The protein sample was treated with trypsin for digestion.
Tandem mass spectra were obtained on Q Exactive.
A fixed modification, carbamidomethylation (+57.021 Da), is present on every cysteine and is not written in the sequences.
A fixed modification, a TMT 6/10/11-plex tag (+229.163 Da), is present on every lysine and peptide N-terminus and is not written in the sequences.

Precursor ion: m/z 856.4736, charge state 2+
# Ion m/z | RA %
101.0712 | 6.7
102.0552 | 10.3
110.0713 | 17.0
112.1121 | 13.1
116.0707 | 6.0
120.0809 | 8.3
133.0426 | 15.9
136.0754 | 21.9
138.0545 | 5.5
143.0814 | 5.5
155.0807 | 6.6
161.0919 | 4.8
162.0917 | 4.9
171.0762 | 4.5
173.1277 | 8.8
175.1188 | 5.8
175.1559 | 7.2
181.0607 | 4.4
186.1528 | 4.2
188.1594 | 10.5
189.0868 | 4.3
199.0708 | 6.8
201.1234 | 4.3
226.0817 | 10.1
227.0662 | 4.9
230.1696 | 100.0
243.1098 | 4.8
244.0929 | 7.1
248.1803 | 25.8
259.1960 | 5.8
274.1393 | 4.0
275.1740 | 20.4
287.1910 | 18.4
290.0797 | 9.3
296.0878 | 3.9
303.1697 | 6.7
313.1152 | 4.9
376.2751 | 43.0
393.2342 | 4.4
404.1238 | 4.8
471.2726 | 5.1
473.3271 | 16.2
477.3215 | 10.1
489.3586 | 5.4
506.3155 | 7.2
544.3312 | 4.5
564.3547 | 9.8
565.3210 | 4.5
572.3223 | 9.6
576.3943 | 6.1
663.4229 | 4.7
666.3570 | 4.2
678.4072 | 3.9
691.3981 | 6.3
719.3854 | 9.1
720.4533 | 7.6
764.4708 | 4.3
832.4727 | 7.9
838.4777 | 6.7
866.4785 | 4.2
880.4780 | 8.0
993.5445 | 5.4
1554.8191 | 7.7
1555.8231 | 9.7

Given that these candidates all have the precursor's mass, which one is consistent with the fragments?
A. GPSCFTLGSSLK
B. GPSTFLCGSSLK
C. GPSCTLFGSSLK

Selected: B, GPSTFLCGSSLK.

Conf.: very strong
Assignments: 120.0809 immonium F; 133.0426 immonium C(cam); 230.1696 intact tag; 259.1960 a1; 287.1910 b1; 376.2751 y1; 471.2726 b3; 489.3586 y2; 544.3312 a4; 572.3223 b4; 576.3943 y3; 663.4229 y4; 691.3981 a5; 719.3854 b5; 720.4533 y5; 832.4727 b6; 880.4780 y6; 993.5445 y7